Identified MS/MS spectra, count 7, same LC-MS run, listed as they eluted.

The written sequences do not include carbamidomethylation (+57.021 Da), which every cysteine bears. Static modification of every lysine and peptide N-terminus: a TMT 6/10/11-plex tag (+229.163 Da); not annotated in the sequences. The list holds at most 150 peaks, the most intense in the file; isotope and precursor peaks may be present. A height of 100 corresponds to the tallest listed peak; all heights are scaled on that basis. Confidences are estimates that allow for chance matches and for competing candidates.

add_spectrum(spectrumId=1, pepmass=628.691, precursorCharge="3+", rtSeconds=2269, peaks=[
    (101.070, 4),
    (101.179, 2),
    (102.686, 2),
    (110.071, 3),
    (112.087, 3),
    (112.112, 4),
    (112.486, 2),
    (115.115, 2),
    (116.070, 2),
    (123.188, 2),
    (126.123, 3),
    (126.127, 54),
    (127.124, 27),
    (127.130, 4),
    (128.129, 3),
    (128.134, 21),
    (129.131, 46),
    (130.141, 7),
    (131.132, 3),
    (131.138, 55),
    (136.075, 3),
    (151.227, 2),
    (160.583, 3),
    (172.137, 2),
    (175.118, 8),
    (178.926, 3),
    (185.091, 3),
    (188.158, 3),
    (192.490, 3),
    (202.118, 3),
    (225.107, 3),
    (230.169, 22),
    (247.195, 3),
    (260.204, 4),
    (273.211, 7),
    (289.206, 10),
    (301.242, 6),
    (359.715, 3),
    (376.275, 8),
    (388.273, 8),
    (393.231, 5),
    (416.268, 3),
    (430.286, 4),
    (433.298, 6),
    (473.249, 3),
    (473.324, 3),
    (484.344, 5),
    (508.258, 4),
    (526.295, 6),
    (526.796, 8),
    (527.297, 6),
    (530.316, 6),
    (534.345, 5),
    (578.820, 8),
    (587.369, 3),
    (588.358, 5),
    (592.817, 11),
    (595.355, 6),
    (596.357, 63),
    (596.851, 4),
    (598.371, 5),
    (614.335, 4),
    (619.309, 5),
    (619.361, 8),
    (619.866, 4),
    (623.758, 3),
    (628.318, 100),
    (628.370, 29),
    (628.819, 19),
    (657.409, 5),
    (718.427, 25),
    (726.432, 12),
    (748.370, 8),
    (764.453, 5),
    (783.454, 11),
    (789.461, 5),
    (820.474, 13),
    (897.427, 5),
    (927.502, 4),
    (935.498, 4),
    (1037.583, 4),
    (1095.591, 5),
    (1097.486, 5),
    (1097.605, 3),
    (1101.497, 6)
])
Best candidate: LSPAQGPSQAPSSAK, confident, 99%
PTMs: only the fixed ones
Protein match: WD repeat-containing protein 91 (WDR91, A0ABI7WWP8)
Residues: 276-290
Ion assignments: 376.275 is y1, 534.345 is y3, 718.427 is y5, 359.715 is y5^2+, 789.461 is y6, 430.286 is b2, 598.371 is b4, 726.432 is b5, 783.454 is b6, 1095.591 is b9, 101.070 is Imm-Q, 230.169 is tag ion, 126.123 is tag reporter, 126.127 is tag reporter, 127.124 is tag reporter, 127.130 is tag reporter, 128.129 is tag reporter, 128.134 is tag reporter, 129.131 is tag reporter, 130.141 is tag reporter, 131.132 is tag reporter, 131.138 is tag reporter

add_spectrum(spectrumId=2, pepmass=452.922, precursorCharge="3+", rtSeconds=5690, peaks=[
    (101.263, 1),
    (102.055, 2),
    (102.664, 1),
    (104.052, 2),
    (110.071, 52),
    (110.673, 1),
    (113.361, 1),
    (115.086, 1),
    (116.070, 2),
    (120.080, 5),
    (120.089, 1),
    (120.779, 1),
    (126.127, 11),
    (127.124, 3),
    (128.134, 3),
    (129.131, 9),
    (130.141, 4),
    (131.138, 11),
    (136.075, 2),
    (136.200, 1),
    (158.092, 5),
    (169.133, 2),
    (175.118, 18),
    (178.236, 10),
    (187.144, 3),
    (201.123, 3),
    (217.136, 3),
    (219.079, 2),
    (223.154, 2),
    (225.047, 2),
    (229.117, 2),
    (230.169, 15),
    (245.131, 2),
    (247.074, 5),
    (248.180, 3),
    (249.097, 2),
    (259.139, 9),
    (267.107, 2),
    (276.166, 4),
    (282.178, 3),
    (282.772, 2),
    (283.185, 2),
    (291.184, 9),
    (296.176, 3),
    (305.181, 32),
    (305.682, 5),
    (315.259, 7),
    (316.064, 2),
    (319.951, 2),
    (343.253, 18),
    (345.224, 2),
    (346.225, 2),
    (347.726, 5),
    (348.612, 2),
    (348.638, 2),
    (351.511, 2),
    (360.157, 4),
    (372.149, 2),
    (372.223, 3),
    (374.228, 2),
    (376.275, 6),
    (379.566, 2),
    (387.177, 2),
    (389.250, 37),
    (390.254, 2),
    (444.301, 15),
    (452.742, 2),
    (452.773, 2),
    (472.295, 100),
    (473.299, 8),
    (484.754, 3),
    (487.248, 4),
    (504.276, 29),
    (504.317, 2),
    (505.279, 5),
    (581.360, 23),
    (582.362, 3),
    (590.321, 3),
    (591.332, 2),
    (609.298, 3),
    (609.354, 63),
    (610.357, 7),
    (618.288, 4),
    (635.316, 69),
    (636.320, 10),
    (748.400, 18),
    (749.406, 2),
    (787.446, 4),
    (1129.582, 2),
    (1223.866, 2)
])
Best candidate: LEHIMDLTR, confident, 99%
PTMs: only the fixed ones
Protein match: AAA+ ATPase domain-containing protein (DYNC1H1, A0ABI7XU61)
Residues: 2443-2451
Ion assignments: 175.118 is y1, 276.166 is y2, 389.250 is y3, 504.276 is y4, 635.316 is y5, 748.400 is y6, 343.253 is b1, 472.295 is b2, 609.354 is b3, 305.181 is b3^2+, 484.754 is b6^2+, 158.092 is y1-NH3, 259.139 is y2-NH3, 372.223 is y3-NH3, 487.248 is y4-NH3, 618.288 is y5-NH3, 296.176 is b3-H2O^2+, 315.259 is a1, 444.301 is a2, 581.360 is a3, 201.123 is int DL-CO, 217.136 is int IM-CO, 219.079 is int MD-CO, 229.117 is int DL, 245.131 is int IM, 247.074 is int MD, 249.097 is int EH-H2O, 267.107 is int EH, 360.157 is int IMD, 102.055 is Imm-E, 104.052 is Imm-M, 110.071 is Imm-H, 230.169 is tag ion, 126.127 is tag reporter, 127.124 is tag reporter, 128.134 is tag reporter, 129.131 is tag reporter, 130.141 is tag reporter, 131.138 is tag reporter, 305.682 is b3^2+ M+1, 390.254 is y3 M+1, 473.299 is b2 M+1, 505.279 is y4 M+1, 582.362 is a3 M+1, 610.357 is b3 M+1, 636.320 is y5 M+1, 749.406 is y6 M+1

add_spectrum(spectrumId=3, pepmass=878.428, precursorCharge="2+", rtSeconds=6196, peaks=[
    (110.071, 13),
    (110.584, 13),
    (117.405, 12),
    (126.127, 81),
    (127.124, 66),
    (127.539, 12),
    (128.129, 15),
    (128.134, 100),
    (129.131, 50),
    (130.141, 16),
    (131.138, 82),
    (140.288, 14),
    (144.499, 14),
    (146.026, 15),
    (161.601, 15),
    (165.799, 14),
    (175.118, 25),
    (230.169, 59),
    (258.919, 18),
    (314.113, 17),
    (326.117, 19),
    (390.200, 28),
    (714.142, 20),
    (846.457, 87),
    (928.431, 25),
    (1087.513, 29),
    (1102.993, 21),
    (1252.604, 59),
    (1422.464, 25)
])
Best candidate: CNPVQGAMYSFPR, probable, 90%
PTMs: only the fixed ones
Protein match: alanine transaminase (GPT, A0ABI7VSH9)
Residues: 405-417
Ion assignments: 175.118 is y1, 928.431 is y8, 1252.604 is y11, 390.200 is b1, 1087.513 is b8, 230.169 is tag ion, 126.127 is tag reporter, 127.124 is tag reporter, 128.129 is tag reporter, 128.134 is tag reporter, 129.131 is tag reporter, 130.141 is tag reporter, 131.138 is tag reporter

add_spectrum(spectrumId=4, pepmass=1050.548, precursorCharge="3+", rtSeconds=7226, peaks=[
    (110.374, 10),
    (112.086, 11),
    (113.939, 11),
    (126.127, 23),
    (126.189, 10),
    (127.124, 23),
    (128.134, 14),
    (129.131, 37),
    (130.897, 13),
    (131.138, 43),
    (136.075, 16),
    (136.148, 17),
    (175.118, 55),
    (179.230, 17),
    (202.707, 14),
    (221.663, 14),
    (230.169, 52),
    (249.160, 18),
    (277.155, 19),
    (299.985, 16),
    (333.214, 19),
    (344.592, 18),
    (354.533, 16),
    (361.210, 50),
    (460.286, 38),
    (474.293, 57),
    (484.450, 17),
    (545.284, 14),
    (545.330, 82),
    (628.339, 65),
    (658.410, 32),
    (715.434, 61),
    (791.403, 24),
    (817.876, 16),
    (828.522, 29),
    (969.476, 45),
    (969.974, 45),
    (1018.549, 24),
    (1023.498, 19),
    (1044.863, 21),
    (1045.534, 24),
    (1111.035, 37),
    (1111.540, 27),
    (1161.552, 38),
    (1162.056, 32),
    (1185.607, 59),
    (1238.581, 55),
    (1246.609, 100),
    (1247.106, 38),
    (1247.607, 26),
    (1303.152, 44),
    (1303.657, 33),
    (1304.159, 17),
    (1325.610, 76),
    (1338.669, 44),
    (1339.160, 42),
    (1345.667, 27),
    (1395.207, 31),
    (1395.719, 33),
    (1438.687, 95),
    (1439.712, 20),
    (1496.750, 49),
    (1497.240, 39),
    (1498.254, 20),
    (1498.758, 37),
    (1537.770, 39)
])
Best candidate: MLALGITGPEGHELCRPEAVEAEATLR, probable, 90%
PTMs: only the fixed ones
Protein match: Amidohydrolase-related domain-containing protein (DPYS, A0ABI7YJM2)
Residues: 222-248
Ion assignments: 175.118 is y1, 460.286 is y4, 1185.607 is y11, 969.476 is y17^2+, 1111.035 is y20^2+, 1161.552 is y21^2+, 1246.609 is y23^2+, 1303.152 is y24^2+, 1338.669 is y25^2+, 1395.207 is y26^2+, 361.210 is b1, 474.293 is b2, 545.330 is b3, 658.410 is b4, 715.434 is b5, 828.522 is b6, 1345.667 is b23^2+, 333.214 is a1, 1044.863 is precursor-NH3^3+, 112.086 is Imm-R-NH3, 230.169 is tag ion, 126.127 is tag reporter, 127.124 is tag reporter, 128.134 is tag reporter, 129.131 is tag reporter, 131.138 is tag reporter, 969.974 is y17^2+ M+1, 1111.540 is y20^2+ M+1, 1162.056 is y21^2+ M+1, 1247.106 is y23^2+ M+1, 1247.607 is y23^2+ M+2, 1303.657 is y24^2+ M+1, 1304.159 is y24^2+ M+2, 1339.160 is y25^2+ M+1, 1395.719 is y26^2+ M+1

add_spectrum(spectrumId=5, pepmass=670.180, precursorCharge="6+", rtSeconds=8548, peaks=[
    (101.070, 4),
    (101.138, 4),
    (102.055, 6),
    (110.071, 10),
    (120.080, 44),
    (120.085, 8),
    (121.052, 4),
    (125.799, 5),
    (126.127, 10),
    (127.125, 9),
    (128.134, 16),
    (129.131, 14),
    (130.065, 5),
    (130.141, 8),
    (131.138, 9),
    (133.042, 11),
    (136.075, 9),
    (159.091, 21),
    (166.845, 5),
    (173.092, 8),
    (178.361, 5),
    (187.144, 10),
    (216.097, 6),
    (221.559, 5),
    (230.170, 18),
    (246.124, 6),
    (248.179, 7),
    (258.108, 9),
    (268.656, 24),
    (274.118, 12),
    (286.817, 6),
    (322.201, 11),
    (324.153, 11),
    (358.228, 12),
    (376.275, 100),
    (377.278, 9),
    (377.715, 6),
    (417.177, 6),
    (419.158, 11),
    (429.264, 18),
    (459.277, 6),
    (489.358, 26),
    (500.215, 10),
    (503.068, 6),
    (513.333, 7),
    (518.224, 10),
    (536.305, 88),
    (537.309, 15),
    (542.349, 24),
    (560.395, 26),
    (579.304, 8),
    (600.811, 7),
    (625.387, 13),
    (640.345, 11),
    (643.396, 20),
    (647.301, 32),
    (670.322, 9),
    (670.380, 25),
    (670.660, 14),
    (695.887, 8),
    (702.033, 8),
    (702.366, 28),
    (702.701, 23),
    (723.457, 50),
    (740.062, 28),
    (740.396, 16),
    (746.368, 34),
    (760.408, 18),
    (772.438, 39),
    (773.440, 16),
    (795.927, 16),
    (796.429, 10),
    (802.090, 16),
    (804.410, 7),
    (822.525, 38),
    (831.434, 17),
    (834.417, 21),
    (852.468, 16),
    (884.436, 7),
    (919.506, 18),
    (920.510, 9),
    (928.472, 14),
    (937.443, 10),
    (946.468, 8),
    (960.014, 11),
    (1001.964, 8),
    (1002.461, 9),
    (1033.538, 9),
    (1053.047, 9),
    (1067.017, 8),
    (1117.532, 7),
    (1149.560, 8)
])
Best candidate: QALTEFNTTIQEIVVTHWHHDHTGGIGDICK, probable, 90%
PTMs: only the fixed ones
Protein match: Endoribonuclease LACTB2 (LACTB2, A0ABI7W6X0)
Residues: 61-91
Ion assignments: 376.275 is y1, 536.305 is y2, 268.656 is y2^2+, 1149.560 is y18^2+, 804.410 is y19^3+, 358.228 is b1, 429.264 is b2, 542.349 is b3, 643.396 is b4, 772.438 is b5, 919.506 is b6, 625.387 is b4-H2O, 216.097 is int TGG, 101.070 is Imm-Q, 102.055 is Imm-E, 110.071 is Imm-H, 120.080 is Imm-F, 133.042 is Imm-C(cam), 159.091 is Imm-W, 230.170 is tag ion, 126.127 is tag reporter, 127.125 is tag reporter, 128.134 is tag reporter, 129.131 is tag reporter, 130.141 is tag reporter, 131.138 is tag reporter, 377.278 is y1 M+1, 537.309 is y2 M+1, 773.440 is b5 M+1, 920.510 is b6 M+1

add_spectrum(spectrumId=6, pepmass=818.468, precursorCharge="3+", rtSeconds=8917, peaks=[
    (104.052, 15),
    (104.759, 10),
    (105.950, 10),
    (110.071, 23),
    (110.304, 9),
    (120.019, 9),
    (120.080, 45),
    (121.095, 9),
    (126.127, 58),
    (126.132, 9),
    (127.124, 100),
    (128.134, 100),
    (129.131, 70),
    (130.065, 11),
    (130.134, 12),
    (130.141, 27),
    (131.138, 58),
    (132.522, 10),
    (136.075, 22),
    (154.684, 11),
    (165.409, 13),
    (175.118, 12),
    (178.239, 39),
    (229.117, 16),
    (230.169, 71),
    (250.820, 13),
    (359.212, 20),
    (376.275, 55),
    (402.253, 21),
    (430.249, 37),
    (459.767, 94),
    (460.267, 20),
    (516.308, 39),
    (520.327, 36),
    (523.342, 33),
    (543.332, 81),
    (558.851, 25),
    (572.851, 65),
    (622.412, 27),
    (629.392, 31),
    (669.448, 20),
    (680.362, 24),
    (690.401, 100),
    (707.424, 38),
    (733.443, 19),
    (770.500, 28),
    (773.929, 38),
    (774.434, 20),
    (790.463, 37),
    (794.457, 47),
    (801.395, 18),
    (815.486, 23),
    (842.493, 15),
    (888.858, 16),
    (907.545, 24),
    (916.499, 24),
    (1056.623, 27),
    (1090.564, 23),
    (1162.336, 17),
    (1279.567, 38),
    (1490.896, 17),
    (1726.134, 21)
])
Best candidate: TKDDLIICEIGDVFK, confident, 99%
PTMs: only the fixed ones
Protein match: POTRA domain-containing protein (SAMM50, A0ABI7YEQ9)
Residues: 58-72
Ion assignments: 376.275 is y1, 523.342 is y2, 622.412 is y3, 794.457 is y5, 907.545 is y6, 402.253 is b3^2+, 459.767 is b4^2+, 516.308 is b5^2+, 572.851 is b6^2+, 629.392 is b7^2+, 773.929 is b9^2+, 916.499 is b12^2+, 120.080 is Imm-F, 230.169 is tag ion, 126.127 is tag reporter, 126.132 is tag reporter, 127.124 is tag reporter, 128.134 is tag reporter, 129.131 is tag reporter, 130.134 is tag reporter, 130.141 is tag reporter, 131.138 is tag reporter, 460.267 is b4^2+ M+1, 774.434 is b9^2+ M+1

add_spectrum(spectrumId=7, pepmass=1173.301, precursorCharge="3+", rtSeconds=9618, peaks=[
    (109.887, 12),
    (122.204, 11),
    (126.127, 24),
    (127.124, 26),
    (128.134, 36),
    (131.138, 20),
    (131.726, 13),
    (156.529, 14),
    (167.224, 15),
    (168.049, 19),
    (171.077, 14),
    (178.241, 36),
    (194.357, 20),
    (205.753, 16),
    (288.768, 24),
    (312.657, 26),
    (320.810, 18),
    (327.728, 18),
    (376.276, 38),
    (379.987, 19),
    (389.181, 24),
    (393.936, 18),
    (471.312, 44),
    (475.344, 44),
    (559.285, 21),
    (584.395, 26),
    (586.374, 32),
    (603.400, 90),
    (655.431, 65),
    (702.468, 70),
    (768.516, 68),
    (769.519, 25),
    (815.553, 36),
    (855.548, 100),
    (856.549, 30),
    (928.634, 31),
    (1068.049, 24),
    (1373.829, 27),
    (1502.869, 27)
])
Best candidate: LGALALSPEGSTSLDQDMEGPYQLLVQVK, probable, 90%
PTMs: only the fixed ones
Protein match: Cadherin domain-containing protein (CDH16, A0ABI7W4K3)
Residues: 186-214
Ion assignments: 376.276 is y1, 475.344 is y2, 603.400 is y3, 702.468 is y4, 815.553 is y5, 928.634 is y6, 1373.829 is y10, 1502.869 is y11, 471.312 is b3, 584.395 is b4, 655.431 is b5, 768.516 is b6, 855.548 is b7, 586.374 is y3-NH3, 389.181 is int PYQ, 126.127 is tag reporter, 127.124 is tag reporter, 128.134 is tag reporter, 131.138 is tag reporter, 769.519 is b6 M+1, 856.549 is b7 M+1

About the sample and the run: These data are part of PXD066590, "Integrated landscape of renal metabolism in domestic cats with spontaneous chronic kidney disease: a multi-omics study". Biological source: Felis catus. Conditions of this sample: material: kidney cortex. Digestion enzyme: trypsin. Measured on Orbitrap Fusion Lumos.